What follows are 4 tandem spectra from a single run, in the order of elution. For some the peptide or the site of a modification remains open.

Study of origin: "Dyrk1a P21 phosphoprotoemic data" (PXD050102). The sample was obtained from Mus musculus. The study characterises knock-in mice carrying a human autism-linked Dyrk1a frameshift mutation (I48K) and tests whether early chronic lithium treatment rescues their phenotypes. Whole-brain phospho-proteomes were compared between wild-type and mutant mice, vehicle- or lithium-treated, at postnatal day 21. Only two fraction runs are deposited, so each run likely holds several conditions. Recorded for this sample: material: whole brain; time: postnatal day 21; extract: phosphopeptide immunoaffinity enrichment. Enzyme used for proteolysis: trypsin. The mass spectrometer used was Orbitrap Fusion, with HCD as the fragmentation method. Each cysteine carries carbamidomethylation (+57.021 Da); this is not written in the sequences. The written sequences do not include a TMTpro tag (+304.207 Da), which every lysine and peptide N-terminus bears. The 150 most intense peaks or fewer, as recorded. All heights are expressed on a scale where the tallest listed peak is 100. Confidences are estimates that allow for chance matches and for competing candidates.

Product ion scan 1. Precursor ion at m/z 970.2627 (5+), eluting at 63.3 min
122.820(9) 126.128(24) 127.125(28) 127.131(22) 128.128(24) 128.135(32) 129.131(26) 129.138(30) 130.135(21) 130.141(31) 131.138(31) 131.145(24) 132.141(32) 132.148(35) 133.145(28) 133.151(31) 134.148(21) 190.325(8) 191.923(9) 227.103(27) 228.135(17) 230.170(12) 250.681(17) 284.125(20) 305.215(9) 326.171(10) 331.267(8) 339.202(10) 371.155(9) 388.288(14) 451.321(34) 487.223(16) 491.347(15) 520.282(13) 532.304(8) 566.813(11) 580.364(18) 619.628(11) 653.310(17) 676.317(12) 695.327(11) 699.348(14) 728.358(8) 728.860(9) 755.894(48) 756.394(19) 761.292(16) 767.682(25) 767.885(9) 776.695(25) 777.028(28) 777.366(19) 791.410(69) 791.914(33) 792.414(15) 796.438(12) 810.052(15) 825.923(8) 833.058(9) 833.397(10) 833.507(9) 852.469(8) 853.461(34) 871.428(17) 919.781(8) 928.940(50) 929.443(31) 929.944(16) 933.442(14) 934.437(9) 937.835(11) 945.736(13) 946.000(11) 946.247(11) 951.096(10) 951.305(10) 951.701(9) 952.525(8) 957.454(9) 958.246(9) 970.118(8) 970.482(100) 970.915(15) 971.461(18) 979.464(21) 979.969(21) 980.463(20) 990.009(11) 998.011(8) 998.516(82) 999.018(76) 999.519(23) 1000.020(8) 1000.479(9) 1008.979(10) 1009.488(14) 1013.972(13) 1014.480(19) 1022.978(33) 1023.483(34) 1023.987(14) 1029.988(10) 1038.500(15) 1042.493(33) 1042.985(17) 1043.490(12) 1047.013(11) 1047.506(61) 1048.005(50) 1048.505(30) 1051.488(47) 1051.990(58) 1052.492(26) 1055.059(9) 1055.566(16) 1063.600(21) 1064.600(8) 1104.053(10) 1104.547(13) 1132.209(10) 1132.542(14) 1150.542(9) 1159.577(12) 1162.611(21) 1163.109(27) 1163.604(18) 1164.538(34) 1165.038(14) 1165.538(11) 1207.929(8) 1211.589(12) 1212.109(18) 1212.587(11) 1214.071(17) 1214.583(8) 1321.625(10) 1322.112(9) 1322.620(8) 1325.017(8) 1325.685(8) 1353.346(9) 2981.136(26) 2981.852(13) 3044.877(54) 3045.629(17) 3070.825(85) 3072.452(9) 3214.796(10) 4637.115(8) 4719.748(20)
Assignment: QRPHESPCTLACDTSGPEVSQIPCRPQPQS[Phospho]PLGSQEK
Confidence: 80%
Other possibilities: QRPHESPCTLACDTSGPEVSQIPCRPQPQSPLGS[Phospho]QEK [10%]
Annotation for the leading candidate: b11²⁺ = 791.410; b16²⁺+i = 1051.990; b13²⁺ = 928.940; b10²⁺ = 755.894; b16²⁺ = 1051.488; reporter ion = 132.148; b18²⁺ = 1164.538; b15²⁺+i = 1023.483; y1 = 451.321; b11²⁺+i = 791.914; b16-H2O²⁺ = 1042.493; b15²⁺ = 1022.978; reporter ion = 128.135; reporter ion = 132.141; reporter ion = 131.138; reporter ion = 130.141; reporter ion = 133.151; b13²⁺+i = 929.443; reporter ion = 129.138; b18³⁺+i = 777.028; reporter ion = 133.145; reporter ion = 127.125; reporter ion = 129.131; b16²⁺+2i = 1052.492; b18³⁺ = 776.695; reporter ion = 128.128; reporter ion = 126.128; reporter ion = 131.145; reporter ion = 127.131; reporter ion = 130.135; b14²⁺ = 979.464; reporter ion = 134.148; b14²⁺+i = 979.969; b14²⁺+2i = 980.463; GPE internal = 284.125; b10²⁺+i = 756.394; b18³⁺+2i = 777.366; b15-H2O²⁺+i = 1014.480; y2 = 580.364; b12²⁺ = 871.428; b16-H2O²⁺+i = 1042.985; b19²⁺ = 1214.071; b14³⁺ = 653.310; b13²⁺+2i = 929.944; b11²⁺+2i = 792.414; y15-NH3²⁺ = 1038.500; b15²⁺+2i = 1023.987; b9²⁺ = 699.348; b18²⁺+i = 1165.038; b15-H2O²⁺ = 1013.972; b6²⁺ = 520.282; y8-H2O = 1211.589; b16-H2O²⁺+2i = 1043.490; b18²⁺+2i = 1165.538; y15²⁺ = 1047.013; prec⁴⁺ = 1212.587; b13³⁺ = 619.628; PEV internal = 326.171; b21²⁺ = 1321.625; QIP internal = 339.202; SGPE internal = 371.155; cleaved tag = 305.215; b5 = 952.525; b19²⁺+i = 1214.583; y5 = 852.469

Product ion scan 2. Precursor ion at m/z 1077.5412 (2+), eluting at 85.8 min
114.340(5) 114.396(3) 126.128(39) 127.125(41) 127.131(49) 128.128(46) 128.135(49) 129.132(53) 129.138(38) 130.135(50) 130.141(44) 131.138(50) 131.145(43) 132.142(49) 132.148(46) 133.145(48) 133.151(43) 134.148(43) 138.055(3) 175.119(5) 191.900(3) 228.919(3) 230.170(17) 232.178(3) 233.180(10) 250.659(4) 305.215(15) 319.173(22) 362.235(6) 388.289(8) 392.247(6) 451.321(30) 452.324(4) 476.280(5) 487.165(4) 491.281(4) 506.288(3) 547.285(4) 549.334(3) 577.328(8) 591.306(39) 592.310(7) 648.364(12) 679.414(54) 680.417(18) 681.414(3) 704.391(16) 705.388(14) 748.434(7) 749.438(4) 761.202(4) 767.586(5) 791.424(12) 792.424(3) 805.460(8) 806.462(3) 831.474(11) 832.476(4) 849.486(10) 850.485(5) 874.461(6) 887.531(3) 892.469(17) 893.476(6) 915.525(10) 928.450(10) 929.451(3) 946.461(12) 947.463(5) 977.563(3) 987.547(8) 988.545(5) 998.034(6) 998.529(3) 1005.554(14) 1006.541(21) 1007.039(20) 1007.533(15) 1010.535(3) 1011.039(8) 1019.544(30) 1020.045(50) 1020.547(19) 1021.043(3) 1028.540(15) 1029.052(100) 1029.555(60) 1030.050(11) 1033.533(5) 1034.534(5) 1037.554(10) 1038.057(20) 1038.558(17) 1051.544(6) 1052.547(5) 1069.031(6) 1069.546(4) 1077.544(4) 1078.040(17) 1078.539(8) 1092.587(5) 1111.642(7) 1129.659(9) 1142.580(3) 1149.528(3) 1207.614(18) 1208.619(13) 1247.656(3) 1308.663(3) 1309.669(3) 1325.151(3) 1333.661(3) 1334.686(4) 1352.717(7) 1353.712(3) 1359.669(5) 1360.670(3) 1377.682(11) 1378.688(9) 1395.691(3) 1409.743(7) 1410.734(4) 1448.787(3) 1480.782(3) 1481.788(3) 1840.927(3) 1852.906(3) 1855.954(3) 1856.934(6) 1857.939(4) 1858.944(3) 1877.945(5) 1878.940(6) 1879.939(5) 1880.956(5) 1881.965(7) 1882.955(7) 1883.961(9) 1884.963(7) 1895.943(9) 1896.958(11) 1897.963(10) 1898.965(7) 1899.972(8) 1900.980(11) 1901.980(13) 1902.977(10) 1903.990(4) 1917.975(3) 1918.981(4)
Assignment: GNDLSTISDTS[Phospho]PMK
Confidence: 99%
Other possibilities: none found
Annotation: y3 = 679.414; reporter ion = 129.132; reporter ion = 130.135; reporter ion = 131.138; reporter ion = 132.142; reporter ion = 128.135; reporter ion = 127.131; reporter ion = 133.145; reporter ion = 132.148; reporter ion = 128.128; reporter ion = 130.141; reporter ion = 133.151; reporter ion = 134.148; reporter ion = 131.145; reporter ion = 127.125; reporter ion = 126.128; b3 = 591.306; reporter ion = 129.138; y1 = 451.321; b9 = 1207.614; y3+i = 680.417; b6 = 892.469; b4 = 704.391; cleaved tag = 305.215; prec-H3PO4²⁺ = 1028.540; b7 = 1005.554; b9+i = 1208.619; b5 = 791.424; b11-H3PO4 = 1377.682; y5-H3PO4 = 849.486; b11-H3PO4+i = 1378.688; b7-H2O = 987.547; y4-H3PO4 = 748.434; b3+i = 592.310; y10-H3PO4 = 1352.717; b6+i = 893.476; b6-H2O = 874.461; prec-NH3²⁺ = 1069.031; b1 = 362.235; y7-H3PO4 = 1051.544; b2 = 476.280; y5-H3PO4+i = 850.485; b8 = 1092.587; y7-H3PO4+i = 1052.547; b7-H2O+i = 988.545; prec²⁺ = 1077.544; y4-H3PO4+i = 749.438; y1+i = 452.324; y3+2i = 681.414; b5+i = 792.424; y7 = 1149.528; b10 = 1308.663; b10+i = 1309.669; y10-H3PO4+i = 1353.712; a7 = 977.563

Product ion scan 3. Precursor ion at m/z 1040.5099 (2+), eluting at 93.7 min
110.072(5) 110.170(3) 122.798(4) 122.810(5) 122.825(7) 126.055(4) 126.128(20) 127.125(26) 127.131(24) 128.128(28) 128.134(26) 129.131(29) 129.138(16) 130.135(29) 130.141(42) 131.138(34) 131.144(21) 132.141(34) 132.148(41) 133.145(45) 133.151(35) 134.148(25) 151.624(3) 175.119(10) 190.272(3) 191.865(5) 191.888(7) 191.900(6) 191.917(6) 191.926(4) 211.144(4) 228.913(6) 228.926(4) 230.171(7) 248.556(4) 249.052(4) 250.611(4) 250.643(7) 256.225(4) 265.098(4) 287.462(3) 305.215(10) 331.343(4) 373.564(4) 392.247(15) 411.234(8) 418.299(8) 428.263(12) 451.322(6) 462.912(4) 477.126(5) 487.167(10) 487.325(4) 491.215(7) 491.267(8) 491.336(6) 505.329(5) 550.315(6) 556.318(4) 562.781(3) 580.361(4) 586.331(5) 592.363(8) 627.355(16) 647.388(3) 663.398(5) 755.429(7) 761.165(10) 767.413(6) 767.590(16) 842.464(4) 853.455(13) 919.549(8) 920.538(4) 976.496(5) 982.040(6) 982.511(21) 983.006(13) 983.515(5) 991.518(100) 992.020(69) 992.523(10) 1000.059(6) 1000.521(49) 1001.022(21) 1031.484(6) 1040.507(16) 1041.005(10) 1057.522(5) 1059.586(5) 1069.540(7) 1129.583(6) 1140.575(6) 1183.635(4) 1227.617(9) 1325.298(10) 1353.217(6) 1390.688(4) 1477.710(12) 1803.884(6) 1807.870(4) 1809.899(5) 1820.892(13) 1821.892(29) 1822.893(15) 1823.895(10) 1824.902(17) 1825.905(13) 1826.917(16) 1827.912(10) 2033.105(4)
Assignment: SLSYSAS[Phospho]FPEAQPGVR
Confidence: 99%
Other possibilities: none found
Annotation: prec-H3PO4²⁺ = 991.518; prec-H3PO4²⁺+i = 992.020; y9 = 1000.521; reporter ion = 133.145; reporter ion = 130.141; reporter ion = 132.148; reporter ion = 133.151; reporter ion = 132.141; reporter ion = 131.138; reporter ion = 130.135; reporter ion = 129.131; reporter ion = 128.128; reporter ion = 128.134; reporter ion = 127.125; reporter ion = 134.148; reporter ion = 127.131; b7-H3PO4 = 982.511; reporter ion = 131.144; reporter ion = 126.128; prec²⁺ = 1040.507; reporter ion = 129.138; y6 = 627.355; b1 = 392.247; y8 = 853.455; y14-H3PO4 = 1477.710; y4 = 428.263; prec²⁺+i = 1041.005; cleaved tag = 305.215; prec-H3PO4²⁺+2i = 992.523; y1 = 175.119; y12-H3PO4 = 1227.617; b3 = 592.363; y4-NH3 = 411.234; b4 = 755.429; y10-H3PO4 = 1069.540; y11-H3PO4 = 1140.575; b8-H3PO4 = 1129.583; b2 = 505.329; b7-H3PO4+i = 983.515; y5 = 556.318; b5 = 842.464; y13-H3PO4 = 1390.688; b2-H2O = 487.325

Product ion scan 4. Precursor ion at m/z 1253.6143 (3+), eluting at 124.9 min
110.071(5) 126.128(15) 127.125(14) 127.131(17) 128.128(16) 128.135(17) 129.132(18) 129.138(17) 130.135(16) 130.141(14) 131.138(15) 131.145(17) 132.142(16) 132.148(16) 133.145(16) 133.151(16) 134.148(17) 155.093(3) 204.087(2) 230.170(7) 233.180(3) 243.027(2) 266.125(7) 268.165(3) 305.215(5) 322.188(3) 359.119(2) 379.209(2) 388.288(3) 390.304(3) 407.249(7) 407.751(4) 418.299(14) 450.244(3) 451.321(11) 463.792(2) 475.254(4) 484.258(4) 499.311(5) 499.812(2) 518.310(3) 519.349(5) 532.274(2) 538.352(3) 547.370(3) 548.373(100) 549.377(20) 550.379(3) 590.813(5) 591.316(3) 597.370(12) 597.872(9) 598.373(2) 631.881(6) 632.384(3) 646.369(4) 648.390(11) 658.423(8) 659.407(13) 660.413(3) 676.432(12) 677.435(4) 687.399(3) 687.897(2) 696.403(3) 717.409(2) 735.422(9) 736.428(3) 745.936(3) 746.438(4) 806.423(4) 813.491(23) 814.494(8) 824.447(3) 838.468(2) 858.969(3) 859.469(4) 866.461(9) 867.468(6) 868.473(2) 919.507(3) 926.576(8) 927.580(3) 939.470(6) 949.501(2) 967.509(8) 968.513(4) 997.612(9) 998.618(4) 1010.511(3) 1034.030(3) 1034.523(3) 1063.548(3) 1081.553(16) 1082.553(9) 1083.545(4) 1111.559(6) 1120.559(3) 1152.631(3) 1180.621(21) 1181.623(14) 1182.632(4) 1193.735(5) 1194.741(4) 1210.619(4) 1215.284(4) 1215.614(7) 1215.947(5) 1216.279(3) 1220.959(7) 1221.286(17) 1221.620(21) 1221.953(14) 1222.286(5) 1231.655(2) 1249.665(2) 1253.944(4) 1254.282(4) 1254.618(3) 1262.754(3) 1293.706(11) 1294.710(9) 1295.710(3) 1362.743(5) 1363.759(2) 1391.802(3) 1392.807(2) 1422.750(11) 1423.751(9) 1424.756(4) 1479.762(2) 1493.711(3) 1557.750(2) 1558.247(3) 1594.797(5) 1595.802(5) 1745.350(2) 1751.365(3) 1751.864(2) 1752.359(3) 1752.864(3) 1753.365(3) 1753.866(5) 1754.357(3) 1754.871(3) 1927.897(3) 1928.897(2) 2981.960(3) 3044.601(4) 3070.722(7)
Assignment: LTESMTNVLEGDSMDQDVES[Phospho]PVAIHQPK
Confidence: 99%
Other possibilities: none found
Annotation: y2 = 548.373; y4 = 813.491; prec-H3PO4³⁺+2i = 1221.620; b8 = 1180.621; y2+i = 549.377; reporter ion = 129.132; reporter ion = 127.131; reporter ion = 131.145; reporter ion = 128.135; prec-H3PO4³⁺+i = 1221.286; reporter ion = 129.138; reporter ion = 134.148; reporter ion = 130.135; reporter ion = 132.142; reporter ion = 128.128; reporter ion = 133.145; reporter ion = 133.151; reporter ion = 132.148; b7 = 1081.553; reporter ion = 126.128; reporter ion = 131.138; b8+i = 1181.623; prec-H3PO4³⁺+3i = 1221.953; reporter ion = 127.125; b1 = 418.299; reporter ion = 130.141; y3-NH3 = 659.407; y8²⁺ = 597.370; y3 = 676.432; b9 = 1293.706; y1 = 451.321; b10 = 1422.750; b3 = 648.390; b7+i = 1082.553; b5 = 866.461; y6 = 997.612; b9+i = 1294.710; y8²⁺+i = 597.872; b4 = 735.422; b10+i = 1423.751; b6 = 967.509; y4+i = 814.494; y3-H2O = 658.423; y5 = 926.576; HQ internal = 266.125; y4²⁺ = 407.249; prec-H3PO4³⁺ = 1220.959; y9-H3PO4²⁺ = 631.881; b5+i = 867.468; b12 = 1594.797; Imm-H = 110.071; cleaved tag = 305.215; y8 = 1193.735; b2 = 519.349; y6²⁺ = 499.311; b12+i = 1595.802; b6+i = 968.513; b8+2i = 1182.632; y6+i = 998.618; y11-H3PO4²⁺+i = 746.438; y8+i = 1194.741; y3+i = 677.435; b10+2i = 1424.756; PVAIHQ internal = 646.369; y4²⁺+i = 407.751; y16-H3PO4²⁺+i = 1034.523; y10-H3PO4 = 1391.802; y5+i = 927.580; b7-H2O = 1063.548; y2+2i = 550.379; y3-NH3+i = 660.413; PVA internal = 268.165; y11-H3PO4²⁺ = 745.936; b9+2i = 1295.710; AIH internal = 322.188; b15 = 1927.897; a8 = 1152.631; y9-H3PO4 = 1262.754; b4+i = 736.428; y9-H3PO4²⁺+i = 632.384; y16-H3PO4²⁺ = 1034.030; AIHQ internal = 450.244; y10-H3PO4²⁺ = 696.403; PVAIH internal = 518.310; a1 = 390.304; y6²⁺+i = 499.812; b5+2i = 868.473; b15+i = 1928.897; IHQ internal = 379.209; y5²⁺ = 463.792; b11 = 1479.762; b6-H2O = 949.501; y10-H3PO4+i = 1392.807; b4-H2O = 717.409; a5 = 838.468; DQD internal = 359.119; y8²⁺+2i = 598.373